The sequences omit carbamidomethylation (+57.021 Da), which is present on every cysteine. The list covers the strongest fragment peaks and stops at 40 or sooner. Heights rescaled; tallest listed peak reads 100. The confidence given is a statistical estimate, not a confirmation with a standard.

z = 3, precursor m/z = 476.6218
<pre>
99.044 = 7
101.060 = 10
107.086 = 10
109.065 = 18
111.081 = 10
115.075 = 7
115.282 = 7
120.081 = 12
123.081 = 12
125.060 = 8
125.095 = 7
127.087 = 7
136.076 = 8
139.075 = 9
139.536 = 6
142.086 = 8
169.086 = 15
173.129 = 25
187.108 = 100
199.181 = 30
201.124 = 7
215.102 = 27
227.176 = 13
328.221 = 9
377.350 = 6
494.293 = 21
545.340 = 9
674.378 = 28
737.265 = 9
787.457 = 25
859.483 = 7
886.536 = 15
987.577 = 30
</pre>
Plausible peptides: {"DVLITVIEELRK": "99%"}
Formula: C64H114N16O20 | Monoisotopic mass: 1426.8395 Da | Error: +2.8 ppm | Backbone bonds with an ion: 6 of 11 | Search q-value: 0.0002 | From protein: ATPase (ANACAC_00347, B0M9X4) | Organism: Anaerostipes caccae | Residues whose order the peaks leave open: D1-V2, E9-K12
Annotated peaks:
  173.129 int(TV-CO)
  187.108 a2
  199.181 int(LI-CO)
  201.124 int(TV)
  215.102 b2
  227.176 int(LI)
  328.221 int(LIT)
  494.293 y8++
  545.340 y4
  674.378 y5
  787.457 y6
  886.536 y7
  987.577 y8

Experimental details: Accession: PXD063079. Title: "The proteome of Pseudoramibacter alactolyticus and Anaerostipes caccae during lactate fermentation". The study's record names Anaerostipes caccae and Pseudoramibacter alactolyticus. Experimental condition: material: cells; time: mid-exponential phase. enzyme=trypsin. Run on Q Exactive, fragmented with HCD.